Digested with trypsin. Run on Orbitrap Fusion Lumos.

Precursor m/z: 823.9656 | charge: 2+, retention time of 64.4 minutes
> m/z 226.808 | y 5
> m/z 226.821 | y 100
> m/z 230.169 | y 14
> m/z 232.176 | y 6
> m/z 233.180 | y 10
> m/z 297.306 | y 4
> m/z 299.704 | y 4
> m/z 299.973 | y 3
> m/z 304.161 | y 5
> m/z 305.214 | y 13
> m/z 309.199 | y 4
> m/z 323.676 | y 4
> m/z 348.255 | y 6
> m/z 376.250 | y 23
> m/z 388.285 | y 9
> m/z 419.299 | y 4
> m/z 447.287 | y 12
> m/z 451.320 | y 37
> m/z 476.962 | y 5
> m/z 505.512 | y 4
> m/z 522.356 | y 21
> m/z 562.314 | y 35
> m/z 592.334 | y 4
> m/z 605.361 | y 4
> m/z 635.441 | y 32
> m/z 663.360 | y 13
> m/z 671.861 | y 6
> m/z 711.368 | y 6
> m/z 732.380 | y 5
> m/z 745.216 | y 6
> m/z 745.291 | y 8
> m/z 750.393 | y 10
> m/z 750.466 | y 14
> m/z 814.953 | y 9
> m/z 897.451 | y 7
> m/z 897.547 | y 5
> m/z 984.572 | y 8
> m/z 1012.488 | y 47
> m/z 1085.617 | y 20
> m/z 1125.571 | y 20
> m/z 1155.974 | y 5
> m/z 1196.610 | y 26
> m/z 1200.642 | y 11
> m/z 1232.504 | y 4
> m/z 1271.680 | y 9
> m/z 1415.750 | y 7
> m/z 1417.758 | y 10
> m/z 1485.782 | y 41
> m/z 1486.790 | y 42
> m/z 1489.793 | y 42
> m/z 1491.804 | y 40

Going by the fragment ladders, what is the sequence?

The precursor ion (m/z 823.9656, charge 2+) has a neutral mass of 1645.917 Da.

Beginning at water plus a proton (19.018), read the y ions from the C-terminus:
y1 451.320: +432.302 = K(+304.21)
y2 522.356: +71.036 = A
y3 635.441: +113.085 = L/I
y4 750.466: +115.025 = D
y6 984.572: +234.106 = possibly A + Y, or F + S, or H + P
y7 1085.617: +101.045 = T
y8 1200.642: +115.025 = D
y9 1271.680: +71.038 = A
From the last y ion to the whole peptide (MH+): 375.24 = A with the terminal +304.21

b series from the N-terminal end, starting value H+ (1.007):
b1 376.250: +375.243 = A with the terminal +304.21
b2 447.287: +71.037 = A
b3 562.314: +115.027 = D
b4 663.360: +101.046 = T
b5 750.393: +87.033 = S
b7 1012.488: +262.095 = possibly D + F, or M + M
b8 1125.571: +113.083 = L/I
b9 1196.610: +71.039 = A
Whole peptide (MH+, less water) minus the last b ion: 432.30 = K(+304.21)

From b 750.393, y 750.466 and the neutral mass: 147.07 = F

Result: (tmtpro)-AADTSFDLAK(tmtpro), 1645.917 Da (calculated). Telling L from I takes more than these masses.

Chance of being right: 0.99
Matched peaks: y1 at 451.320 | y2 at 522.356 | y3 at 635.441 | y4 at 750.466 | y6 at 984.572 | y7 at 1085.617 | y8 at 1200.642 | y9 at 1271.680 | b1 at 376.250 | b2 at 447.287 | b3 at 562.314 | b4 at 663.360 | b5 at 750.393 | b7 at 1012.488 | b8 at 1125.571 | b9 at 1196.610 | b5-H2O at 732.380 | a1 at 348.255 | precursor-H2O²⁺ at 814.953 | cleaved tag at 305.214